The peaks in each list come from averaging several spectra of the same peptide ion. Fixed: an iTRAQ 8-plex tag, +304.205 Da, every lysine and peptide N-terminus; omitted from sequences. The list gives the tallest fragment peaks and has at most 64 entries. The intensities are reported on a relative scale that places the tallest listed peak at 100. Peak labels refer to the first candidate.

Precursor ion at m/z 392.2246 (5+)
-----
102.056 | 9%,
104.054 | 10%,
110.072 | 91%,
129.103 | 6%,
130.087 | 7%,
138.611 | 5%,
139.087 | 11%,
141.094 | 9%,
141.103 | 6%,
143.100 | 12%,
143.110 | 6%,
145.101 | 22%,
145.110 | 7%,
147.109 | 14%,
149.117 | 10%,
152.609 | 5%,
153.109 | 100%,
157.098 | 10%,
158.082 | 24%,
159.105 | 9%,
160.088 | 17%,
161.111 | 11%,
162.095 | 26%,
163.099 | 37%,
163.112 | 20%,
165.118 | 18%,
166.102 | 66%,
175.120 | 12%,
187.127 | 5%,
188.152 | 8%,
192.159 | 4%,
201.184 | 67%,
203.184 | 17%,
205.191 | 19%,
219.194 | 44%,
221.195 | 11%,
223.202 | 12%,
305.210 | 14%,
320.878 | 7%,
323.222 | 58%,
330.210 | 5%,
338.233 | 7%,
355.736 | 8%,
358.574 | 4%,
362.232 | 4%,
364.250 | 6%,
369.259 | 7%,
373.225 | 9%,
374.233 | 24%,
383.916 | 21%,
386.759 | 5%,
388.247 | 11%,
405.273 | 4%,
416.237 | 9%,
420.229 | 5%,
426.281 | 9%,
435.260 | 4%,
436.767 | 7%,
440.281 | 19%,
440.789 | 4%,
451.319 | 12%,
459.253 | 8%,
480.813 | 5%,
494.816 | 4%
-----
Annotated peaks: 451.319 y(1) | 369.259 b(1)(2+) | 426.281 b(2)(2+) | 494.816 b(3)(2+) | 330.210 b(3)(3+) | 373.225 b(4)(3+) | 416.237 b(5)(3+) | 459.253 b(6)(3+) | 102.056 imm. E | 104.054 imm. M | 110.072 imm. H | 305.210 cleaved tag
Match: KNHEEEMK - confident, 99%
Intensity explained: 18%
Order not fixed by the main ion series: none

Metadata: The material is from Escherichia coli. Tandem mass spectra were obtained by HCD.